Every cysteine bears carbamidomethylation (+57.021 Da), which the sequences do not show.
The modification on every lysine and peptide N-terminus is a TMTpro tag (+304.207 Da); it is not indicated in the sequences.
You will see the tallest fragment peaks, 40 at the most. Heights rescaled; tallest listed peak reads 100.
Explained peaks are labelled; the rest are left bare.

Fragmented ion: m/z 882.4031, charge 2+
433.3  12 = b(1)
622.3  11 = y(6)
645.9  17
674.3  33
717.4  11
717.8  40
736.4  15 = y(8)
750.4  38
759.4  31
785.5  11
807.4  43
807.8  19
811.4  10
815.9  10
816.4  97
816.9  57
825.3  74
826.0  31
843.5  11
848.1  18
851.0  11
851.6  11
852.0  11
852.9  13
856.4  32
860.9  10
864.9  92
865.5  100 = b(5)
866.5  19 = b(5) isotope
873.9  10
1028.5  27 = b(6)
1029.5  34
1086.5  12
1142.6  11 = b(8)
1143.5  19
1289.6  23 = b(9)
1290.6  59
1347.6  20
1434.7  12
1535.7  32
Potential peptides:
- QCTGNYGGFGSTNP, probability 85%
- something else, probability 15%
Elemental formula: C68[13C]7H111N19[15N]2O26S | Calculated mass: 1762.7905 Da | Precursor mass error: +0.6 ppm | Intensity explained: 19% | Backbone bonds with an ion: 5 of 13 | Protein match: Lysozyme (KY5_5424c, A0A291QFQ6) | Organism: Streptomyces formicae | Precursor neutral mass: 1762.792 Da | Residues whose order the peaks leave open: C2-N5, G10-P14

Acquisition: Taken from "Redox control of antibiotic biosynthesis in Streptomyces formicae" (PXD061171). Organism(s): Streptomyces formicae. Conditions of this sample: material: whole-cell biomass; medium: SFM agar; time: 5 days growth. The enzyme used for digestion was trypsin. Setup: Orbitrap Eclipse, CID. Fragment tolerance: 0.5 m/z.